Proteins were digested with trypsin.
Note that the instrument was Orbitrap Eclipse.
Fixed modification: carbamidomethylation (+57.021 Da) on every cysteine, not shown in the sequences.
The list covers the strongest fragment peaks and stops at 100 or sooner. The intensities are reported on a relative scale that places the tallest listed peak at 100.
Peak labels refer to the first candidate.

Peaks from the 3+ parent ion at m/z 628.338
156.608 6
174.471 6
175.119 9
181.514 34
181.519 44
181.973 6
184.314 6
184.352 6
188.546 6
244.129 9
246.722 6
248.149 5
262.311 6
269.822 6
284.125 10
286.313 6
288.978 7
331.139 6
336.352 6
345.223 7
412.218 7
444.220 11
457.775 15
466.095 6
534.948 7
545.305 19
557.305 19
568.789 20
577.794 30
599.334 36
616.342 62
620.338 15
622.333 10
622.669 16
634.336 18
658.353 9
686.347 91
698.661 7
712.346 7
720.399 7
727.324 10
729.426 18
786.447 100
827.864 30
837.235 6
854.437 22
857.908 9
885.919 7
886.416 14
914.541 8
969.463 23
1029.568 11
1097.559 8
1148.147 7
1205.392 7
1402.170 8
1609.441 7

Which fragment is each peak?
y1	175.119
y3	345.223
y5	545.305
y6	616.342
y7	729.426
y8	786.447
y9	914.541
y9++	457.775
y10	1029.568
y12++	599.334
y14++	720.399
b4	444.220
b5	557.305
b6	686.347
b8	854.437
b9	969.463
b10	1097.559
b11++	577.794
b12++	634.336
b11-H2O++	568.789
a6	658.353
p-H2O+++	622.333
p-NH3+++	622.669
int. DK	244.129
int. PAD	284.125
int. PADK	412.218

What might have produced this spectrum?
1. RASELEPADKGIAAEVAR (0.99)